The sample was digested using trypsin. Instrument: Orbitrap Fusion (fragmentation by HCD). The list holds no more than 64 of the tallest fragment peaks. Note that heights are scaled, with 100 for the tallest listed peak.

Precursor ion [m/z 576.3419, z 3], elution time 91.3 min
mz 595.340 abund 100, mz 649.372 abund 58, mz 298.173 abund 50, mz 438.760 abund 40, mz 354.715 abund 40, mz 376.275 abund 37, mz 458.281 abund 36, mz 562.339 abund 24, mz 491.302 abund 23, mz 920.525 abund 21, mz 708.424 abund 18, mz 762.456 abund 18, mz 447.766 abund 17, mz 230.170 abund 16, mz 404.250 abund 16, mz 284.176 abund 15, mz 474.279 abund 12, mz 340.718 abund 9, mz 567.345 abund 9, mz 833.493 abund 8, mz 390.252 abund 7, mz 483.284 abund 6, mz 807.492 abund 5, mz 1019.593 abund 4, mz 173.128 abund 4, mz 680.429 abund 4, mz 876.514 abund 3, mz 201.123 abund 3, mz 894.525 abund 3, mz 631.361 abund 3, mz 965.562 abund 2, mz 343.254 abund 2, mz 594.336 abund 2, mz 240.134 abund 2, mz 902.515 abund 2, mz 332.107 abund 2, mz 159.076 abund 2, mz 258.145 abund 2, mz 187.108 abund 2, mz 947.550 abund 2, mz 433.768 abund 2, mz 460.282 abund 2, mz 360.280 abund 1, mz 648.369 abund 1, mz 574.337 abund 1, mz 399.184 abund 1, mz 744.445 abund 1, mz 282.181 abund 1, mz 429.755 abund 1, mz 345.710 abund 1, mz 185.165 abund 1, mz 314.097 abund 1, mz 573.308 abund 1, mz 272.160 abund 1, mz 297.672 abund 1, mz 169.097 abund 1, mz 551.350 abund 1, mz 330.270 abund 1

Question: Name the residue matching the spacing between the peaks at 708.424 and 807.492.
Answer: The peaks are 99.068 apart, matching valine (V) with residue mass 99.068.

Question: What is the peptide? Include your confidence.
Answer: [TMT6plex]-LDHLVSALSADK[TMT6plex] (0.99)

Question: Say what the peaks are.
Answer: 376.275 [y1] | 491.302 [y2] | 562.339 [y3] | 649.372 [y4] | 762.456 [y5] | 833.493 [y6] | 920.525 [y7] | 1019.593 [y8] | 343.254 [b1] | 458.281 [b2] | 595.340 [b3] | 298.173 [b3 2+] | 708.424 [b4] | 354.715 [b4 2+] | 807.492 [b5] | 404.250 [b5 2+] | 894.525 [b6] | 447.766 [b6 2+] | 965.562 [b7] | 483.284 [b7 2+] | 474.279 [y2-NH3] | 631.361 [y4-H2O] | 744.445 [y5-H2O] | 902.515 [y7-H2O] | 345.710 [b4-H2O 2+] | 876.514 [b6-H2O] | 438.760 [b6-H2O 2+] | 947.550 [b7-H2O] | 574.337 [b9-H2O 2+] | 567.345 [a3] | 680.429 [a4] | 159.076 [SA internal] | 169.097 [VS-H2O internal] | 173.128 [LS-CO internal] | 187.108 [VS internal] | 201.123 [LS internal] | 240.134 [VSA-H2O internal] | 258.145 [VSA internal] | 272.160 [SAL internal] | 230.170 [cleaved tag]

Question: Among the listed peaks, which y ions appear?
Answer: y1, y2, y3, y4, y5, y6, y7 and y8.

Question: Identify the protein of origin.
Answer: Crossveinless d (cv-d, Q9VF24), residues 1203 to 1214.